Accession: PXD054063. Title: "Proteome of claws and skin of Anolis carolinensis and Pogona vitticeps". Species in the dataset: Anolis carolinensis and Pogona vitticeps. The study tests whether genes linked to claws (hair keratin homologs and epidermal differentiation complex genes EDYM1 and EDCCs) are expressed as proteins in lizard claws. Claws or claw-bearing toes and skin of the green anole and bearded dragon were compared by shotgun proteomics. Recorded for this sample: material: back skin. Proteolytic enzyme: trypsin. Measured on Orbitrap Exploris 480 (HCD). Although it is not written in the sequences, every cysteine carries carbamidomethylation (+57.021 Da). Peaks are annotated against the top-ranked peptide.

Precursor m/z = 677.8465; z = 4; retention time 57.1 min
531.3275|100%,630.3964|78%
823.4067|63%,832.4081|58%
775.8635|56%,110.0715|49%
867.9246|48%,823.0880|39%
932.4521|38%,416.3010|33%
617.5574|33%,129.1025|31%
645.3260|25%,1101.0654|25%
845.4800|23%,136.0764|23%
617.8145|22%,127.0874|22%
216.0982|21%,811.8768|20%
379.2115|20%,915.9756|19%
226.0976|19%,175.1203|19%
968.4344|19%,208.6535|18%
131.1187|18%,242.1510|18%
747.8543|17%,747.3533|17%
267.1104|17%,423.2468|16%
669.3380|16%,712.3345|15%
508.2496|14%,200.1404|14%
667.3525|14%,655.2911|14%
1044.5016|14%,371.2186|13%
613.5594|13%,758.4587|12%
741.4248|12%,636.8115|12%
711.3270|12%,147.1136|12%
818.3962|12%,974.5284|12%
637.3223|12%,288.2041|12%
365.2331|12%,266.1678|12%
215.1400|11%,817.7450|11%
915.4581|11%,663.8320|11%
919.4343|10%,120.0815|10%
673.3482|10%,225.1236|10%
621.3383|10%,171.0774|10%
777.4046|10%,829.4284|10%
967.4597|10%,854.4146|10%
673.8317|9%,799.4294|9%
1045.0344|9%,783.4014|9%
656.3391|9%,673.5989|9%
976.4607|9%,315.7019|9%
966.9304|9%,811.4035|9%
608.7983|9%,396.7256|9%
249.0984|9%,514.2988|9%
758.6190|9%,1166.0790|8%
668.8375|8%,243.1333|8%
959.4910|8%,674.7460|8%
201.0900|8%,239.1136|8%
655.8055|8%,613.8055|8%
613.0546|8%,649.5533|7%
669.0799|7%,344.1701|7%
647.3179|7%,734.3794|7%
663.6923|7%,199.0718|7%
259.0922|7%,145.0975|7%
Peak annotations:
y1: 175.1203
y2: 288.2041
y3: 416.3010
y3++: 208.6535
y4: 531.3275
y4++: 266.1678
y5: 630.3964
y5++: 315.7019
y6: 758.4587
y7: 845.4800
y7++: 423.2468
y8: 974.5284
y19++: 1101.0654
y19+++: 734.3794
y21+++: 823.0880
y21++++: 617.5574
b2: 242.1510
b3: 379.2115
b4: 508.2496
b5: 621.3383
b13++: 775.8635
b14++: 832.4081
b15++: 867.9246
b16++: 932.4521
y3-NH3++: 200.1404
y4-NH3: 514.2988
y6-NH3: 741.4248
y6-NH3++: 371.2186
b2-NH3: 225.1236
b11-H2O++: 673.8317
b14-H2O++: 823.4067
b17-NH3++: 967.4597
precursor-H2O++++: 673.3482
precursor-NH3++++: 673.5989
int(EA): 201.0900
int(EL-CO): 215.1400
int(SQ): 216.0982
int(HE-CO): 239.1136
int(EL): 243.1333
int(HE-H2O): 249.0984
int(EE): 259.0922
int(HE): 267.1104
imm(H): 110.0715
Top candidate: IQHELEEAEERADIAESQVN(+0.98)KLR, 98%
PTMs: deamidation on N20
Chemical formula: C113H186N34O43
Precursor mass error: +5.8 ppm
Bonds covered: 14 of 22
Precursor neutral mass: 2707.357 Da